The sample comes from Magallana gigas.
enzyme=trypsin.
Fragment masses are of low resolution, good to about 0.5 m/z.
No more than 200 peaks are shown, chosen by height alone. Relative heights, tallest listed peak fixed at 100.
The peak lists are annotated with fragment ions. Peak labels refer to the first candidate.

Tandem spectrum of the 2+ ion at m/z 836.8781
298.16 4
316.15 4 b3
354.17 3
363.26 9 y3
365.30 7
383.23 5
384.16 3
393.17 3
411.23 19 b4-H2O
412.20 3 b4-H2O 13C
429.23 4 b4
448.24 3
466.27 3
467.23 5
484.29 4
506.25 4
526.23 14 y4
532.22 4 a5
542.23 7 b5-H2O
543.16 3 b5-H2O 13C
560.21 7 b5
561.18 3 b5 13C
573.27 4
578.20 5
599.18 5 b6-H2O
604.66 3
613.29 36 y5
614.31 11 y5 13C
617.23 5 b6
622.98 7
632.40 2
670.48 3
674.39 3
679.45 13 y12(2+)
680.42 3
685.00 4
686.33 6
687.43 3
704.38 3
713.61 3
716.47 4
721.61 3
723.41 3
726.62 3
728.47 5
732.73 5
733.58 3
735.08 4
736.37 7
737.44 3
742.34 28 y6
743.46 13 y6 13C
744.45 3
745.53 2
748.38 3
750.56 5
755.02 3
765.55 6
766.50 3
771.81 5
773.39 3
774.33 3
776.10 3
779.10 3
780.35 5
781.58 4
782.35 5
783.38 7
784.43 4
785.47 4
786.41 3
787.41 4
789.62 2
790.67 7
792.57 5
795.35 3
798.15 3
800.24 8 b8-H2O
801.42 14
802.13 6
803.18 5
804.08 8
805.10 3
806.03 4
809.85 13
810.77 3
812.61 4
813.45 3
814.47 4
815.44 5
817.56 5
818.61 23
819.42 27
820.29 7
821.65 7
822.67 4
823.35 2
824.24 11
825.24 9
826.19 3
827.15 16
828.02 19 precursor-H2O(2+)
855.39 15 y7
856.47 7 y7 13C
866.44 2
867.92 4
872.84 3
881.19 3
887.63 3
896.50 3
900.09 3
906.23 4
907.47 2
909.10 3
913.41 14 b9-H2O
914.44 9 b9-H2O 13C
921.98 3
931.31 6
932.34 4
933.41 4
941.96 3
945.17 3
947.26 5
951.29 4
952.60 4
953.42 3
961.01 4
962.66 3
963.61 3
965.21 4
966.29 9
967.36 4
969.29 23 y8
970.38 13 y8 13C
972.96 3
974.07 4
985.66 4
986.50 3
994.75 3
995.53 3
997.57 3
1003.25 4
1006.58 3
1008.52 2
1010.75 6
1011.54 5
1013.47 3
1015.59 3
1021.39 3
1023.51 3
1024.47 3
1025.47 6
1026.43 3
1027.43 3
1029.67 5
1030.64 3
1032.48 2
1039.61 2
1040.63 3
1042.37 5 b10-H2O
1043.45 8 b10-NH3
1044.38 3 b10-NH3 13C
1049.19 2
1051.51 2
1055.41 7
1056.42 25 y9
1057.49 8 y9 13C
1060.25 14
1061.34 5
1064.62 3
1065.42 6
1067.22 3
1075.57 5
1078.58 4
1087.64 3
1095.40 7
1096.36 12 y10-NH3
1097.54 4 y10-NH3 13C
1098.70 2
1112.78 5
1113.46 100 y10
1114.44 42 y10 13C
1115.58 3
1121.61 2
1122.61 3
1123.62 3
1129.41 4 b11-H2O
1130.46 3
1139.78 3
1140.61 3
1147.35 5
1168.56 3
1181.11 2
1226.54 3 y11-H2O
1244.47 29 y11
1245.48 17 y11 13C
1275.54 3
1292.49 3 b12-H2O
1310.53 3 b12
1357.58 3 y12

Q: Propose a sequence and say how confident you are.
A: EGELMGSNLESYTSR
Chance of being right: 99%
Lower-ranked matches: none close

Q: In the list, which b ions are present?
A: b3, b4, b5, b6 and b12.

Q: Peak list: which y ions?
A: y3, y4, y5, y6, y7, y8, y9, y10, y11 and y12.